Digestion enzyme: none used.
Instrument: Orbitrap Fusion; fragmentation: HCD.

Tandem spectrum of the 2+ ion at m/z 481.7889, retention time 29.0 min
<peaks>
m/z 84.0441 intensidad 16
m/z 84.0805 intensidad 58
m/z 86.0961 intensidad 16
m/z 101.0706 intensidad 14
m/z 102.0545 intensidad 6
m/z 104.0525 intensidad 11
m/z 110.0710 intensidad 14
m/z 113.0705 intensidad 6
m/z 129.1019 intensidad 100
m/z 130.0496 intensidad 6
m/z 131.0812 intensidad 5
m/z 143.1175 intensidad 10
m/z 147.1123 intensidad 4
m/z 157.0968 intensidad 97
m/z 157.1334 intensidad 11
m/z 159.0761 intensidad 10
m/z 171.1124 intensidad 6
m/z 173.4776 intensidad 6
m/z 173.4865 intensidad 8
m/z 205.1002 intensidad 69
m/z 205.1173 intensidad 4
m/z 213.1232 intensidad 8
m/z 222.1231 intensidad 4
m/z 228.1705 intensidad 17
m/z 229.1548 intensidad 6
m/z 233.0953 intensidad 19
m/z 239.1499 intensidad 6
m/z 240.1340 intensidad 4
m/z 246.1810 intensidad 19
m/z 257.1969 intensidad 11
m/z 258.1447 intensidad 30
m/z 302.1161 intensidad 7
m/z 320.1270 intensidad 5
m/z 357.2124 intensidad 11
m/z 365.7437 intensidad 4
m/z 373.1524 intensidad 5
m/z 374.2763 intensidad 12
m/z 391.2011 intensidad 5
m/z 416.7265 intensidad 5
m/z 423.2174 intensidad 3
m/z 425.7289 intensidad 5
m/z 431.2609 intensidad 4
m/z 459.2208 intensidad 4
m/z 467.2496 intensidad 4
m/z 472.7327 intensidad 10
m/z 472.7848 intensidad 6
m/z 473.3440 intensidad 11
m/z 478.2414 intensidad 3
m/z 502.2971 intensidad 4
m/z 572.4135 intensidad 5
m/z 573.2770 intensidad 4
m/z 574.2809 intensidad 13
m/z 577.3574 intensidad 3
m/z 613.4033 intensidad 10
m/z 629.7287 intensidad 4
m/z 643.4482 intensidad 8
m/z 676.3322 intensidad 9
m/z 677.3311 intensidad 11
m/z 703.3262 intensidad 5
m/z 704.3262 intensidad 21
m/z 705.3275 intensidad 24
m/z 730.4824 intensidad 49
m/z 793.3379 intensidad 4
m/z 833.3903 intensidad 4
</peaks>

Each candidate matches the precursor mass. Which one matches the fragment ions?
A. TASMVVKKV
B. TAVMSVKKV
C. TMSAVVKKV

The answer is C.

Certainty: 0.99
Fragment assignments: y2+ = 246.1810; y3+ = 374.2763; y4+ = 473.3440; y5+ = 572.4135; y6+ = 643.4482; y7+ = 730.4824; y7++ = 365.7437; y8++ = 431.2609; b2+ = 233.0953; b3+ = 320.1270; y2-H2O+ = 228.1705; y2-NH3+ = 229.1548; b3-H2O+ = 302.1161; b4-H2O+ = 373.1524; a2+ = 205.1002; prec-H2O++ = 472.7848; internal-SAV-H2O = 240.1340; internal-SAV = 258.1447; internal-SAVV = 357.2124; Imm-K-NH3 = 84.0805; Imm-M = 104.0525